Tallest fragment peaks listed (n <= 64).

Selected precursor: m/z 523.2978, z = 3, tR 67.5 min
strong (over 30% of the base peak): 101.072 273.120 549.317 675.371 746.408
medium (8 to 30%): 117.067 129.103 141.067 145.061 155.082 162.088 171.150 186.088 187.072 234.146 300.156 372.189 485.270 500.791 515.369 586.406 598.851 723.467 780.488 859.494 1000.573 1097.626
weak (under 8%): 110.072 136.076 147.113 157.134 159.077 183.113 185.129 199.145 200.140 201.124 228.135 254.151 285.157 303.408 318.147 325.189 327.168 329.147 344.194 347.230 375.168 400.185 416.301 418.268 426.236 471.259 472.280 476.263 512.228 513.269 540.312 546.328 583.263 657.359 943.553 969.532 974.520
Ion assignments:
- 147.11: y1 +K
- 416.30: y3 +LR
- 515.37: y4 +V
- 586.41: y5 +A
- 723.47: y6 +H
- 780.49: y7 +G
- 943.55: y8 +Y
- 472.28: y8(2+)
- 1000.57: y9 +G
- 500.79: y9(2+)
- 1097.63: y10 +P
- 549.32: y10(2+)
- 598.85: y11(2+) +V
- 145.06: b2 +SG
- 273.12: b3 +Q
- 372.19: b4 +V
- 471.26: b5 +V
- 129.10: y1-H2O
- 200.14: y3-NH3(2+)
- 117.07: a2
- 344.19: a4
- 155.08: int(PG)
- 171.15: int(VV-CO)
- 186.09: int(GQ)
- 199.15: int(VV)
- 228.14: int(QV)
- 254.15: int(VPG)
- 285.16: int(GQV)
- 318.15: int(PGY)
- 375.17: int(PGYG)
- 512.23: int(PGYGH)
- 583.26: int(PGYGHA)
- 101.07: immonium Q
- 110.07: immonium H
- 136.08: immonium Y
Top hit: SGQVVPGYGHAVLRK [99%]
Modifications: none
Elemental formula: C70H114N22O19
Monoisotopic mass: 1566.8631 Da
Precursor mass error: +5.4 ppm
Bonds covered: 12 of 14
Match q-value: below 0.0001
Apparently also in the isolation window: ADLAEQAISK [z=2] - b2 187.07, y2 234.15, b3 300.16, y3 347.23, y4 418.27, y5 546.33, y6 675.37, y7 746.41, y8 859.49, y9 974.52

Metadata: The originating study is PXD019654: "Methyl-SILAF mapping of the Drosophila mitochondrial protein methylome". Species sampled: Drosophila melanogaster. The protease here was trypsin. Fragmentation | HCD.